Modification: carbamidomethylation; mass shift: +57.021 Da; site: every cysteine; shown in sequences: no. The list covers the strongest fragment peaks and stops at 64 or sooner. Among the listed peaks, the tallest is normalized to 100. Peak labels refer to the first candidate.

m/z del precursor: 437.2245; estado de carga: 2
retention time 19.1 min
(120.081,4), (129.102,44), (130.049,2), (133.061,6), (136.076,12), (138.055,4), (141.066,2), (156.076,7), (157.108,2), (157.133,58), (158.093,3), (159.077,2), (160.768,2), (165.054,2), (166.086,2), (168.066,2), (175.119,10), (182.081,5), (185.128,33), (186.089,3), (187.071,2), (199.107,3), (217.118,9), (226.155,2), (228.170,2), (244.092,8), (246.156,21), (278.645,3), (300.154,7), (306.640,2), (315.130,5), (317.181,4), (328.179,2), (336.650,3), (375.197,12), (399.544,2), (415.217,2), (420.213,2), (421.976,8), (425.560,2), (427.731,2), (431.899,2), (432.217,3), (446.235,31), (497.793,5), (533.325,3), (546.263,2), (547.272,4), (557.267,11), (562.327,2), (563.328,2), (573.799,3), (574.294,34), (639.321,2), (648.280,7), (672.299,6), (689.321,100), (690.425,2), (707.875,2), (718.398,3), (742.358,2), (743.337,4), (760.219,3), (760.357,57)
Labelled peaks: 175.119 -> y1 +R; 246.156 -> y2 +A; 375.197 -> y3 +E; 446.235 -> y4 +A; 574.294 -> y5 +Q; 689.321 -> y6 +D; 760.357 -> y7 +A; 185.128 -> b2 +LA; 300.154 -> b3 +D; 157.108 -> y1-H2O; 158.093 -> y1-NH3; 557.267 -> y5-NH3; 278.645 -> y5-H2O++; 672.299 -> y6-NH3; 336.650 -> y6-NH3++; 743.337 -> y7-NH3; 157.133 -> a2; 159.077 -> AD-CO internal; 187.071 -> AD internal; 244.092 -> DQ internal; 315.130 -> ADQ internal
Possible sequences:
* LADQAEAR	99%
Modified residues: none | Formula: C35H60N12O14 | Calculated mass: 872.4352 Da | Error: -0.9 ppm | Precursor neutral mass: 872.434 Da | Stretches of unproven order: none

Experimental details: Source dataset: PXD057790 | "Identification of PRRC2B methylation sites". Species of origin: Homo sapiens. Sample conditions: strain: HEK 293T; extract: chymotrypsin digest. Digestion was done with chymotrypsin. Acquisition details: instrument Q Exactive, fragmentation HCD.